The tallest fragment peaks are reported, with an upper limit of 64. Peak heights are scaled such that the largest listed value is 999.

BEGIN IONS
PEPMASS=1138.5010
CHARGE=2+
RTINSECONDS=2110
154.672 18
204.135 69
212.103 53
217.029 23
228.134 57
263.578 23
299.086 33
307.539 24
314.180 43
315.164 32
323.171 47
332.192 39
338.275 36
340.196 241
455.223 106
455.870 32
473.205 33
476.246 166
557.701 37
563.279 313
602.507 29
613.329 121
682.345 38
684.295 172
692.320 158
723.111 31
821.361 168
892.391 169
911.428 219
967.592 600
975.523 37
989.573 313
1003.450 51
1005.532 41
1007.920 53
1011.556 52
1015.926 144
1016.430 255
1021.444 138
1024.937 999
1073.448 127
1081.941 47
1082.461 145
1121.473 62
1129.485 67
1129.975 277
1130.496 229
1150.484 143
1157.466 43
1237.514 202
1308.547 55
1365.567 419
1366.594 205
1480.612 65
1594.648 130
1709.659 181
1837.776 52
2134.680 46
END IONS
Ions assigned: y2 204.135; y3 332.192; y5 476.246; y6 563.279; y7 692.320; y8 821.361; y9 892.391; y10 1021.444; y11 1150.484; y12 1237.514; y13 1308.547; y14 1365.567; y15 1480.612; y16 1594.648; y17 1709.659; y18 1837.776; y20^2+ 1024.937; y21^2+ 1081.941; b2 228.134; b6 682.345; b8 911.428; y3-H2O 314.180; y3-NH3 315.164; y10-H2O 1003.450; y20-H2O^2+ 1015.926; y20-NH3^2+ 1016.430; y21-NH3^2+ 1073.448; b13-H2O 1366.594; b13-NH3^2+ 684.295; precursor-H2O^2+ 1129.485; precursor-NH3^2+ 1129.975; int. NP 212.103; int. PNK 340.196; int. PNKD 455.223
Peptide matches:
* LNPNKDNDGASEEAEESGSQGK (99%)
Modified residues: none | Share of listed intensity explained: 73% | Bond coverage: 18 of 21 | Source protein: protein-serine/threonine phosphatase (Ppm1b, A0A0G2K7Q5) | Position in protein: 389-410 | Observed mass: 2274.987 Da | Stretches of unproven order: P3-N4, G18-S19, G21-K22

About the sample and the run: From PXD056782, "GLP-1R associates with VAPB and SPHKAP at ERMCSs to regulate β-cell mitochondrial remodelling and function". The sample comes from Rattus norvegicus. The sample: material: beta cell line (insulinoma cells); extract: anti-FLAG co-immunoprecipitate, on-bead tryptic digest. Cleaved with trypsin. MS2 spectra: HCD, acquired on Q Exactive.